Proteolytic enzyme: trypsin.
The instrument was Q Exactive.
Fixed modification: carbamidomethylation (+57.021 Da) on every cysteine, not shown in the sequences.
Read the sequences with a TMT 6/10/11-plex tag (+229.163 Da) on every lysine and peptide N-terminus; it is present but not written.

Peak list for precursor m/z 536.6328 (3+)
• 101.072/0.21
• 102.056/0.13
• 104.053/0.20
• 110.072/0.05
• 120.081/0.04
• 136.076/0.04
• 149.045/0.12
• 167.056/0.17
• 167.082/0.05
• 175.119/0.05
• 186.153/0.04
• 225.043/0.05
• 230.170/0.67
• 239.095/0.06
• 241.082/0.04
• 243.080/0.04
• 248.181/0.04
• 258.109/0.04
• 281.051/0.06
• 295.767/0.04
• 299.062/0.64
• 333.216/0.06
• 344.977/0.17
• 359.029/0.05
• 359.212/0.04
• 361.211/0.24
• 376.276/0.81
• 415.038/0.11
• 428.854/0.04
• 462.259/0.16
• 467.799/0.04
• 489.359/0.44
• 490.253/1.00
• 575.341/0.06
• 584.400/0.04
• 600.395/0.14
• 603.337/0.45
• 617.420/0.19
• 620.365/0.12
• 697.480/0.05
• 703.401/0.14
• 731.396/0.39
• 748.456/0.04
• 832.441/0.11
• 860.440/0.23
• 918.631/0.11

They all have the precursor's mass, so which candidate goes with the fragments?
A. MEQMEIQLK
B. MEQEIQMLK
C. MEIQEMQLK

C, sequence MEIQEMQLK.

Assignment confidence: 99%
Peak labels:
  101.07 Imm-Q
  102.06 Imm-E
  104.05 Imm-M
  230.17 whole tag
  258.11 internal-QE
  333.22 a1
  361.21 b1
  376.28 y1
  462.26 a2
  489.36 y2
  490.25 b2
  575.34 a3
  600.40 y3-NH3
  603.34 b3
  617.42 y3
  703.40 a4
  731.40 b4
  748.46 y4
  832.44 a5
  860.44 b5